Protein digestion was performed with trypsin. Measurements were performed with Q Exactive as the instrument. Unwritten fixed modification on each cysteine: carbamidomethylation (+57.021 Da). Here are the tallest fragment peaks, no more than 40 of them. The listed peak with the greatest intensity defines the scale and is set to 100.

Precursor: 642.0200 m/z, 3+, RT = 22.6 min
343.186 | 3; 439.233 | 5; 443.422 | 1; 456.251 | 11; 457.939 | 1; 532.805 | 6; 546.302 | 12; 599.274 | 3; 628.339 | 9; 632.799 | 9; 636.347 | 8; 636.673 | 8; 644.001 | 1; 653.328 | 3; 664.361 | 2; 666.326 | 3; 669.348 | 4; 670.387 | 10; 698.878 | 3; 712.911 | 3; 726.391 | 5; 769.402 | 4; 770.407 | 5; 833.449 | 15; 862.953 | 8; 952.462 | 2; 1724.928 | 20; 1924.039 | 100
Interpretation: AKGQPREPQVYTLPPSR (90%)
Chemical formula: C85H138N26O25 | Intensity explained: 77% | Backbone bonds with an ion: 5 of 16 | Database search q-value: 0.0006
Assignments: 439.233 (y4-NH3), 456.251 (y4), 546.302 (b10²⁺), 636.347 (precursor-NH3³⁺), 669.348 (b12-H2O²⁺), 670.387 (y6), 726.391 (b13-NH3²⁺), 770.407 (y13²⁺), 833.449 (y7), 862.953 (y15²⁺), 1724.928 (y15), 1924.039 (precursor)